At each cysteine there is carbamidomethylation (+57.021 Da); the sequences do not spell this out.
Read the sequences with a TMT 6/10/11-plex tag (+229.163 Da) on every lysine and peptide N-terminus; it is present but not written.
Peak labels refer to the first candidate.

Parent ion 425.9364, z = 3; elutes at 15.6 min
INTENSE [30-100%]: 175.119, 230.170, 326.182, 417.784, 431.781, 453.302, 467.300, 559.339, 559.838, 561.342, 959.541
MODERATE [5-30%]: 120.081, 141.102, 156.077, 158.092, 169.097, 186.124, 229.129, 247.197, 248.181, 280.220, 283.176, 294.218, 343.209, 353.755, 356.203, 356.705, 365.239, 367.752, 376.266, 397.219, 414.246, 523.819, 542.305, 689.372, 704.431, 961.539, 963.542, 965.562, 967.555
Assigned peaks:
- y1, 175.119
- y3, 343.209
- y4, 414.246
- y5, 542.305
- y6, 689.372
- b1^2+, 294.218
- b2^2+, 367.752
- b3^2+, 431.781
- b4^2+, 467.300
- y1-NH3, 158.092
- y2-NH3, 229.129
- y3-NH3, 326.182
- y4-NH3, 397.219
- F immonium, 120.081
- tag ion, 230.170
Potential peptides:
#1 KFQAPAR (secure)
Bonds covered: 5 of 6
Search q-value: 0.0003
Order not fixed by the main ion series: P5-A6

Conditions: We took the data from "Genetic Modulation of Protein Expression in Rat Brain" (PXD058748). Sample origin: Rattus norvegicus. Digestion of the proteins employed trypsin. Run on Orbitrap Fusion, fragmented with HCD.